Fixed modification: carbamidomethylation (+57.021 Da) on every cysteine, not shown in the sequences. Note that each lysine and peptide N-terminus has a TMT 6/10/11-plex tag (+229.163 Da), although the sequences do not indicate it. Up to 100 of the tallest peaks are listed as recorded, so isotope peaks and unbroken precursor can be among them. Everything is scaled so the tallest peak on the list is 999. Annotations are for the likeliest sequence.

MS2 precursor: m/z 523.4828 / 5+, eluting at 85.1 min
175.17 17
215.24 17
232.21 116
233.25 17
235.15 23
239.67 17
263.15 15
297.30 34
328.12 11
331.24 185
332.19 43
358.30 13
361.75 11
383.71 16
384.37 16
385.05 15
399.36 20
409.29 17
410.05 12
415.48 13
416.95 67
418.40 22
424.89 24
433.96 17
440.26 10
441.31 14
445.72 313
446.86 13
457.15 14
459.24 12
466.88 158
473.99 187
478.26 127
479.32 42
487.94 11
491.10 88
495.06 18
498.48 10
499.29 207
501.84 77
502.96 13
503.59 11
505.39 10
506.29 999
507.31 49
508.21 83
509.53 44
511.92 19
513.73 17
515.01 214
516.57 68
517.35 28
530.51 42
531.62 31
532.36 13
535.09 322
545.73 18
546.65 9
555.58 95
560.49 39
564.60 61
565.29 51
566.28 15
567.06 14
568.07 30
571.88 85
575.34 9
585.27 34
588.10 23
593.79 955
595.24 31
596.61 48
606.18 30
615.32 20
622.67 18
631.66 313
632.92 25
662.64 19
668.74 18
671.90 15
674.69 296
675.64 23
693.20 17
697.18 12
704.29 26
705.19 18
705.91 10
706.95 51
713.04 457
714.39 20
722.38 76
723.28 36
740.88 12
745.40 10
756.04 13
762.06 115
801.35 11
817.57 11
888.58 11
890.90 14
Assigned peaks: 232.21 y2, 331.24 y3, 478.26 y4, 297.30 y5^2, 722.38 y6, 491.10 b8^2, 508.21 b13^3, 555.58 b15^3, 593.79 b16^3, 631.66 b17^3, 674.69 b18^3, 713.04 b19^3, 479.32 y4+i, 723.28 y6+i
Proposed sequence: RPAVGGVNPGHIHAADLEDFVGR, probability 98%
Calculated monoisotopic mass: 2612.3775 Da; Error: +0.1 ppm; Bond coverage: 9 of 22; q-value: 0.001; From protein: Arsenite methyltransferase (PAPYR_6075, A0ABQ8UL97); Protein positions: 657-679

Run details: The sample originates from Paratrimastix pyriformis. Conditions of this sample: material: cells; tmt channels: differential centrifugation subcellular fractions (LOPIT). Digestion: trypsin. Tandem mass spectra were obtained on Orbitrap Fusion by means of CID fragmentation. Fragment tolerance: 0.5 m/z.